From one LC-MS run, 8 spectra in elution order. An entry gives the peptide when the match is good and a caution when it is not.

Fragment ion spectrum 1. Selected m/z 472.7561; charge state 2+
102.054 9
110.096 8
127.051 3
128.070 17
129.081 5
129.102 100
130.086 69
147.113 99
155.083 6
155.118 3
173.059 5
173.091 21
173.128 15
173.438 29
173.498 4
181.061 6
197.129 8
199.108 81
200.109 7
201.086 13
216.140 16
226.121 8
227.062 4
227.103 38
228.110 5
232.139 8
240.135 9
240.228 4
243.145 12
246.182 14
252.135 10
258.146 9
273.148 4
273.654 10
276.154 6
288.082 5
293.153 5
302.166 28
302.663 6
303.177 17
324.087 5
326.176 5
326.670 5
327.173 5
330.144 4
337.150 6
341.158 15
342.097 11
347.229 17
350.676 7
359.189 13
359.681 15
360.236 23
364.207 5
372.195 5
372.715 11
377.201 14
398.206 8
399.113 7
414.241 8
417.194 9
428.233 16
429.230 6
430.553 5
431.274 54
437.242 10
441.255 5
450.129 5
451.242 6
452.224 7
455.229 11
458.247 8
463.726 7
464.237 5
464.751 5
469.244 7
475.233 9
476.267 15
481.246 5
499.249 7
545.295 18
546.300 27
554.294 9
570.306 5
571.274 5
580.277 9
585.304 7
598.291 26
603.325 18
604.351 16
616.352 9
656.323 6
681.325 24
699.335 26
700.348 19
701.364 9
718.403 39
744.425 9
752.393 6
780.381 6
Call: unidentified

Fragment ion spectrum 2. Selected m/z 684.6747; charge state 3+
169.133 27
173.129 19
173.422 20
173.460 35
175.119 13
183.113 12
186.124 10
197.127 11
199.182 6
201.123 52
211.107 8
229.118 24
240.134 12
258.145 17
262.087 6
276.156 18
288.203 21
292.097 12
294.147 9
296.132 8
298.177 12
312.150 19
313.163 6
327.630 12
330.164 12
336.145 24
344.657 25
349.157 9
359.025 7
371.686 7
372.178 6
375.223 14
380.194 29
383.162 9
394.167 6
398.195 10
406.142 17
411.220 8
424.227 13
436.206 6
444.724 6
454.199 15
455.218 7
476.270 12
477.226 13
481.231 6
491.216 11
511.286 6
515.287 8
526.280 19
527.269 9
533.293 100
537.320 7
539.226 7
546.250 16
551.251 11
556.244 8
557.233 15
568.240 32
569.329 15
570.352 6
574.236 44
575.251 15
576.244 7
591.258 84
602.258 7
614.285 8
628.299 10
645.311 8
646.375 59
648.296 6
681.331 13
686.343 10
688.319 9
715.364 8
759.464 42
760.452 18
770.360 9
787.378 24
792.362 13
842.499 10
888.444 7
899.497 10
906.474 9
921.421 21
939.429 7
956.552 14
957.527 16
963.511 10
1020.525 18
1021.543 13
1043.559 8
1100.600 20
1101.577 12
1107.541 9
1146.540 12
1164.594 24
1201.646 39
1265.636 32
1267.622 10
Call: GKM(+31.99)QNPVTGSGGM(+15.99)LIGTVEK
Estimated probability: 0.90
Modified residues: dioxidation on M3 and oxidation on M13 | Error: -0.2 ppm | Intensity explained: 46% | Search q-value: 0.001 | Residues whose order the peaks leave open: G1-K2, Q4-N5, G9-S10, E19-K20
Peak identities:
186.12  b2
258.15  y2-H2O
262.09  int GGM(+15.99)
276.16  y2
296.13  b5²⁺
298.18  int PVT
330.16  int TVE
336.15  b6-NH3²⁺
344.66  b6²⁺
349.16  b3
375.22  y3
406.14  int M(+31.99)QN
436.21  b8-NH3²⁺
444.72  b8²⁺
476.27  y4
515.29  y5-H2O
533.29  y5
574.24  b5-NH3
591.26  b5
646.38  y6
688.32  b6
759.46  y7
770.36  b7-NH3
787.38  b7
842.50  y8-CH4SO
963.51  y9
1020.53  y10
1100.60  y12-CH4SO
1146.54  b12
1164.59  y12
1201.65  y13-CH4SO
1265.64  y13

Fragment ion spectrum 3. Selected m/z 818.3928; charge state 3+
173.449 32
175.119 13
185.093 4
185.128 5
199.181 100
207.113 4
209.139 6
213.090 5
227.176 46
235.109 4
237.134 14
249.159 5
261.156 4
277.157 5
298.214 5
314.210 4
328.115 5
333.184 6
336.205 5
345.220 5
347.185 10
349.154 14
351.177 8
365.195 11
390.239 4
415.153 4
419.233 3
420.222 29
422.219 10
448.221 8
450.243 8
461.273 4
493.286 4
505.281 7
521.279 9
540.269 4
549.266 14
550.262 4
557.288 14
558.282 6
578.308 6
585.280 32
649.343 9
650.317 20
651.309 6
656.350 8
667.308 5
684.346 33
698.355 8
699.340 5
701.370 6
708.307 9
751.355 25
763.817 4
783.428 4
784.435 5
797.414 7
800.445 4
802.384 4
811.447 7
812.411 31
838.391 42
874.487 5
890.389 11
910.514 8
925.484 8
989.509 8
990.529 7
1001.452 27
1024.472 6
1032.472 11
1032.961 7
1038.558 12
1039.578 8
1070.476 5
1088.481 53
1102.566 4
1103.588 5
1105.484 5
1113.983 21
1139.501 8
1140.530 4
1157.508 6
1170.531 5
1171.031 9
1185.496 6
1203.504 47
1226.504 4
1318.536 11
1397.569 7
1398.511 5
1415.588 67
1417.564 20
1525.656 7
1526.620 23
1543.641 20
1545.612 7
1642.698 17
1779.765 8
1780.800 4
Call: ILYANVHVQPDN(+0.98)SYSTTESGTR
Estimated probability: 0.99
Modified residues: deamidation on N12 | Error: +2.4 ppm | Intensity explained: 64% | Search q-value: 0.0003 | Residues whose order the peaks leave open: N5-V6, G20-T21
Peak identities:
175.12  y1
199.18  a2
207.11  int YA-CO
209.14  int VH-CO
227.18  b2
235.11  int YA
237.13  int VH
328.12  int PDN(+0.98)
333.18  y3
336.21  int VHV
351.18  int NVH
365.20  int HVQ
390.24  b3
420.22  y4
448.22  int YANV
450.24  int NVHV
461.27  b4
549.27  y5
558.28  b5-NH3
650.32  y6
708.31  y13²⁺
751.36  y7
763.82  y14-NH3²⁺
811.45  b7
838.39  y8
890.39  y16²⁺
910.51  b8
1001.45  y9
1032.47  y19²⁺
1038.56  b9
1070.48  y10-H2O
1088.48  y10
1105.48  y20-NH3²⁺
1113.98  y20²⁺
1170.53  y21²⁺
1171.03  y21²⁺ M+1
1185.50  y11-H2O
1203.50  y11
1318.54  y12
1397.57  y13-H2O
1415.59  y13
1525.66  y14-H2O
1526.62  y14-NH3
1543.64  y14
1642.70  y15
1779.77  y16

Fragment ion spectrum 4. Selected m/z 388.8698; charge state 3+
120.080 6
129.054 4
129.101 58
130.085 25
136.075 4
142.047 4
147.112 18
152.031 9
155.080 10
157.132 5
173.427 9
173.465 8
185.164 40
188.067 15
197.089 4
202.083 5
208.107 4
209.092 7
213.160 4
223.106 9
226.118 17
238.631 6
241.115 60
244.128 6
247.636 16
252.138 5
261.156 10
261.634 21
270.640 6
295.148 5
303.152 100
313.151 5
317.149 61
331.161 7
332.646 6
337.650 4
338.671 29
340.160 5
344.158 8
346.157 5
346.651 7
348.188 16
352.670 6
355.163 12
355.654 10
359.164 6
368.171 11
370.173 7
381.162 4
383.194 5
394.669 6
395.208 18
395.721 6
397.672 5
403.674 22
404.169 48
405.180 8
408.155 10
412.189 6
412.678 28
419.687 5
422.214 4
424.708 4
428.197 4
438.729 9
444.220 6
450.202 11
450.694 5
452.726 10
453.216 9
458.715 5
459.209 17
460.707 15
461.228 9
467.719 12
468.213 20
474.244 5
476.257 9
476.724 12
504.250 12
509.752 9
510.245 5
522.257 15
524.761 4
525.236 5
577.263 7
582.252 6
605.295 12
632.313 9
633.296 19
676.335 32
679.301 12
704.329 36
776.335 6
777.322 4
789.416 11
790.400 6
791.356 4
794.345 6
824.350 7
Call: unidentified

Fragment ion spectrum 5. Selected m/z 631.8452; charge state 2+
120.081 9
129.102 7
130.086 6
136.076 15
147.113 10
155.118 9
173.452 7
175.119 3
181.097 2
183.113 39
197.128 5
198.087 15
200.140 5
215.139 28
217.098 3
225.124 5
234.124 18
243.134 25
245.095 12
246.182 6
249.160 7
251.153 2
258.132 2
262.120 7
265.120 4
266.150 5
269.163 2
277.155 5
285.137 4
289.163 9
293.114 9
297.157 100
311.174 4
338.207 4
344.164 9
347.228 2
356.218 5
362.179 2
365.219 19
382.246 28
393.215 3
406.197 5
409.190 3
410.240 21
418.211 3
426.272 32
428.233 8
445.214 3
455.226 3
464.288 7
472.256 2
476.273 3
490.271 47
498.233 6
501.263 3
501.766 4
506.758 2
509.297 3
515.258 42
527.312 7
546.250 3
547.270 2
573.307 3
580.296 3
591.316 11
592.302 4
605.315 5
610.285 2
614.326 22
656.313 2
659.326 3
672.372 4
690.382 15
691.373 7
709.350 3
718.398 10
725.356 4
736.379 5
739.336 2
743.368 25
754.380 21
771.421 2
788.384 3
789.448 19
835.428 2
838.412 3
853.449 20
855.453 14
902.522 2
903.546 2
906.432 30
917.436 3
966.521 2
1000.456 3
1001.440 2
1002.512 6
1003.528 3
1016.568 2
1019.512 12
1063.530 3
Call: (+26.02)-VGNIVYTPM(+15.99)VK
Estimated probability: 0.90
Modified residues: an acetaldehyde adduct on the N-terminus and oxidation on M9 | Error: +1.4 ppm | Intensity explained: 45% | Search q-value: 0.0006 | Residues whose order the peaks leave open: V1-G2
Peak identities:
129.10  y1-H2O
130.09  y1-NH3
136.08  imm Y
147.11  y1
155.12  a2
183.11  b2
246.18  y2
269.16  a3
297.16  b3
344.16  int PM(+15.99)V
382.25  a4
393.22  y3
410.24  b4
426.27  y4-CH4SO
445.21  int TPM(+15.99)V
472.26  y4-H2O
490.27  y4
573.31  y5-H2O
591.32  y5
672.37  b6
690.38  y6-CH4SO
754.38  y6
789.45  y7-CH4SO
853.45  y7

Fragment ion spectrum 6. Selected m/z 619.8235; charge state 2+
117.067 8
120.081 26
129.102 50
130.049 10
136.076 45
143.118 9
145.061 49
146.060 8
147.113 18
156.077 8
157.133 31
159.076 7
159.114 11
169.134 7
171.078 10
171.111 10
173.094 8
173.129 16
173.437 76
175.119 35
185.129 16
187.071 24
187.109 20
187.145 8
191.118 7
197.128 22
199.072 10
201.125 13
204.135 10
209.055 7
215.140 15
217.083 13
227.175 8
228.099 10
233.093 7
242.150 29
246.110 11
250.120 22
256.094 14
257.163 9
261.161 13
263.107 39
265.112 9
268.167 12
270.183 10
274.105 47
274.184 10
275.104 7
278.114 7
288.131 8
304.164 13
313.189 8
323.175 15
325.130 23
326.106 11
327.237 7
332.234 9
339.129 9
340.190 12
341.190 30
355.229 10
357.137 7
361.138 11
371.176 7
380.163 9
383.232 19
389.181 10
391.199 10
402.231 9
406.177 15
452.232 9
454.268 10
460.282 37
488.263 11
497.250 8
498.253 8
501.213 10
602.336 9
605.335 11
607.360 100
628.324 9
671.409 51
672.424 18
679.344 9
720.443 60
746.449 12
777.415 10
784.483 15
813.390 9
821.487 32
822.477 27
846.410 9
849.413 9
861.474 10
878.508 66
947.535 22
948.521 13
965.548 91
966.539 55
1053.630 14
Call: SGESGTIFSVVR
Estimated probability: 0.99
Modified residues: none | Error: +1.8 ppm | Intensity explained: 35% | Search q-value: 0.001 | Peptide ends: one end was not made by the enzyme | Residues whose order the peaks leave open: S1-G2, S9-V10
Peak identities:
117.07  a2
120.08  imm F
145.06  b2
175.12  y1
246.11  a3
256.09  b3-H2O
257.16  y2-NH3
274.11  b3
274.18  y2
361.14  b4
460.28  y4
607.36  y5
720.44  y6
821.49  y7
861.47  y8-NH3
878.51  y8
947.54  y9-H2O
948.52  y9-NH3
965.55  y9

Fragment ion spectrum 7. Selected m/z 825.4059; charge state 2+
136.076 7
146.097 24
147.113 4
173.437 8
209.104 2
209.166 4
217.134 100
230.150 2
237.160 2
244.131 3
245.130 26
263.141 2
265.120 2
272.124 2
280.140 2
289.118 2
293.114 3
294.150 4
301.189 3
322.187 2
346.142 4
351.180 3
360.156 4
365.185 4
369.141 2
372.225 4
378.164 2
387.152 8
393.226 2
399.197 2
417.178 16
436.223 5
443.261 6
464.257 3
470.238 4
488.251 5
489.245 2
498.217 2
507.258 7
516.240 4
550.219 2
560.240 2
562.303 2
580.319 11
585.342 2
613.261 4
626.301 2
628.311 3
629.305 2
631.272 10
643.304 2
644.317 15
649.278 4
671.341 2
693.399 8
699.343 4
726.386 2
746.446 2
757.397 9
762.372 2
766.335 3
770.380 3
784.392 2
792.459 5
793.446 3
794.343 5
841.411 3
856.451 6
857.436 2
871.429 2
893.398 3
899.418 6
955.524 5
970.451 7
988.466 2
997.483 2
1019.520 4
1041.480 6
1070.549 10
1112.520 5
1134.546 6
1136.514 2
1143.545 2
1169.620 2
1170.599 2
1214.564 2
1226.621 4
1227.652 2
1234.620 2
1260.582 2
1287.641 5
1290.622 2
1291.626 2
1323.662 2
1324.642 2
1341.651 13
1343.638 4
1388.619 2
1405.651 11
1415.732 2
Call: (+26.02)-AFDGVDYVIHAAAM(+15.99)K
Estimated probability: 0.90
Modified residues: an acetaldehyde adduct on the N-terminus and oxidation on M14 | Error: +3.2 ppm | Intensity explained: 60% | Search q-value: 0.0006 | Residues whose order the peaks leave open: A1-F2
Peak identities:
136.08  imm Y
147.11  y1
209.10  int HA
217.13  a2
230.15  y2-CH4SO
245.13  b2
263.14  int YV
272.12  int DGV
280.14  int HAA
294.15  y2
301.19  y3-CH4SO
322.19  int IHA
360.16  b3
365.19  y3
372.23  y4-CH4SO
378.16  int VDY
387.15  int DGVD
393.23  int IHAA
417.18  b4
436.22  y4
443.26  y5-CH4SO
488.25  a5
507.26  y5
516.24  b5
580.32  y6-CH4SO
613.26  b6-H2O
631.27  b6
643.30  b12²⁺
644.32  y6
693.40  y7-CH4SO
757.40  y7
766.34  a7
794.34  b7
893.40  b8
988.47  b9-H2O
1019.52  y9
1134.55  y10
1143.55  b10
1214.56  b11
1405.65  y13

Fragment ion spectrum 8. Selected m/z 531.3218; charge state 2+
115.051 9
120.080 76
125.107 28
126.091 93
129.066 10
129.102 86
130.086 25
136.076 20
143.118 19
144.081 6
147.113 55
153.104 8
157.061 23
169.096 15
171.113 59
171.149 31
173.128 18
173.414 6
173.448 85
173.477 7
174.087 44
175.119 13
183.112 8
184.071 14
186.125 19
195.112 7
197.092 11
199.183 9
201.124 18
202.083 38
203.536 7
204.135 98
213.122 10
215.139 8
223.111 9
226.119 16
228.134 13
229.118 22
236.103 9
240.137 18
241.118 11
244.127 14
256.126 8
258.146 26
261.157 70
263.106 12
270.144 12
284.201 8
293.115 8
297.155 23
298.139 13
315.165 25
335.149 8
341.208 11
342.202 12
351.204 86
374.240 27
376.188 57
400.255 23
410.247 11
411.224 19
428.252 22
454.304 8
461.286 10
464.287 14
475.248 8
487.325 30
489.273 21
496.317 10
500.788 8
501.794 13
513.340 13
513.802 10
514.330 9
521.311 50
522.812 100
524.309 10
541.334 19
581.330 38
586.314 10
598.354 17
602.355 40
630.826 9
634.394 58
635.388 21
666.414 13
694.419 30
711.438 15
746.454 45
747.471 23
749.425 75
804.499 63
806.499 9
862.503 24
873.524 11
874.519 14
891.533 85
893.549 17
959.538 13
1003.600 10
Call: (+42.01)-KSGILGLFGK
Estimated probability: 0.90
Modified residues: acetylation on the N-terminus | Error: +0.9 ppm | Intensity explained: 54% | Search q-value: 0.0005 | Residues whose order the peaks leave open: none
Peak identities:
120.08  imm F
129.10  y1-H2O
130.09  y1-NH3
143.12  a1
147.11  y1
171.11  b1
186.13  y2-H2O
204.14  y2
240.14  b2-H2O
241.12  b2-NH3
258.15  b2
261.16  y5²⁺
297.16  b3-H2O
298.14  b3-NH3
315.17  b3
351.20  y3
374.24  y7²⁺
400.26  a4
410.25  b4-H2O
411.22  b4-NH3
428.25  b4
464.29  y4
513.34  a5
521.31  y5
522.81  prec-NH3²⁺
524.31  b5-NH3
541.33  b5
581.33  b6-NH3
598.35  b6
634.39  y6
694.42  b7-NH3
711.44  b7
747.47  y7
804.50  y8
873.52  y9-H2O
874.52  y9-NH3
891.53  y9

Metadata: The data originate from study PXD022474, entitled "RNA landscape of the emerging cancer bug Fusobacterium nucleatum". The origin of the sample is Fusobacterium nucleatum subsp. nucleatum ATCC 23726. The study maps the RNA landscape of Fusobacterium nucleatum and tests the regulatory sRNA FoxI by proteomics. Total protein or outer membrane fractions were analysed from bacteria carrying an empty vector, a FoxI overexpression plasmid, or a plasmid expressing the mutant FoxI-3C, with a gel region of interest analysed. Sample conditions: strain: ATCC 23726. Enzymatic digestion was performed using trypsin. Which instrument and fragmentation? Orbitrap Fusion and HCD.